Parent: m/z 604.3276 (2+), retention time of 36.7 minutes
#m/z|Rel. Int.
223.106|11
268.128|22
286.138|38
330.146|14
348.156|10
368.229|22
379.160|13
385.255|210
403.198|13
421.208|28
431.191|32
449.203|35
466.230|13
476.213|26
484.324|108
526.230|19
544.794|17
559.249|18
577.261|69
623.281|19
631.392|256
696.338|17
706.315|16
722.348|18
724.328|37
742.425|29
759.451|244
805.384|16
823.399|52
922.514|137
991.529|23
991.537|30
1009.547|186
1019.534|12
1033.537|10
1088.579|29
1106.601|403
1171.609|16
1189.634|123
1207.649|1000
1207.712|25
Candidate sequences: {"TPSYQFVPIR": 0.99}
Modifications: none
Monoisotopic mass: 1206.6397 Da
Share of listed intensity explained: 93%
Backbone bonds with an ion: 8 of 9
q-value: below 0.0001
Protein's organism: Caulobacter vibrioides
Order not fixed by the main ion series: P8-I9
Labelled peaks: 385.255: y_3; 484.324: y_4; 631.392: y_5; 759.451: y_6; 922.514: y_7; 1009.547: y_8; 1106.601: y_9; 286.138: b_3; 449.203: b_4; 577.261: b_5; 724.328: b_6; 823.399: b_7; 1033.537: b_9; 368.229: y_3-NH3; 742.425: y_6-NH3; 991.537: y_8-H2O; 1088.579: y_9-H2O; 544.794: y_9-H2O(2+); 268.128: b_3-H2O; 431.191: b_4-H2O; 559.249: b_5-H2O; 706.315: b_6-H2O; 805.384: b_7-H2O; 421.208: a_4; 696.338: a_6; 1207.649: precursor; 330.146: PSY-H2O internal; 348.156: PSY internal; 379.160: SYQ internal; 476.213: PSYQ internal; 526.230: SYQF internal; 623.281: PSYQF internal; 722.348: PSYQFV internal

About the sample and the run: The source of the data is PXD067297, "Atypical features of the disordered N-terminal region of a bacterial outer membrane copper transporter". Organism: Caulobacter vibrioides NA1000. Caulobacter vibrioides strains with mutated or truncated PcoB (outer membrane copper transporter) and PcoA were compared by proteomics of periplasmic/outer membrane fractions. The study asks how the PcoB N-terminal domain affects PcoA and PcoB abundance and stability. Conditions of this sample: strain: NA1000; medium: PYE. Proteolysis: trypsin. The spectra were recorded on timsTOF Pro.